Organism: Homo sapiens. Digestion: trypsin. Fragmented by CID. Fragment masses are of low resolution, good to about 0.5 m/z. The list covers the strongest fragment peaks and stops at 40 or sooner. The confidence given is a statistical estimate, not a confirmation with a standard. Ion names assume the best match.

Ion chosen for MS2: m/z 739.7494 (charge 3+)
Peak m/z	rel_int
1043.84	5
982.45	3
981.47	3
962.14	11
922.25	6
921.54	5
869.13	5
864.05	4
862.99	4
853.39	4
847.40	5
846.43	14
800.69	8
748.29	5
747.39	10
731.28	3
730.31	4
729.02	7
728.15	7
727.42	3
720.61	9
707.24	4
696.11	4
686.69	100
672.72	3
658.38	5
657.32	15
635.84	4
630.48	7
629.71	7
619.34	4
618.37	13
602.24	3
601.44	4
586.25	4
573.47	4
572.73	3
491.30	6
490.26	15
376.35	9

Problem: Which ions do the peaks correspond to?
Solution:
376.35 y1
490.26 y2
618.37 y3
747.39 y4
846.43 y5
586.25 b3
657.32 b4
853.39 b6
981.47 b7
572.73 b8++
686.69 b10++
730.31 y4-NH3
619.34 y3 iso1
658.38 b4 iso1
748.29 y4 iso1
847.40 y5 iso1

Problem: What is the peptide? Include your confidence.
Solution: [+229.1629]-QEVAPVQYNIVEQNK[+229.1629] (0.99)

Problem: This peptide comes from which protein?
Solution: Roundabout homolog 1 (ROBO1, Q9Y6N7), residues 1107 to 1121.

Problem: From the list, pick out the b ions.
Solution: b3, b4, b6, b7, b8 and b10.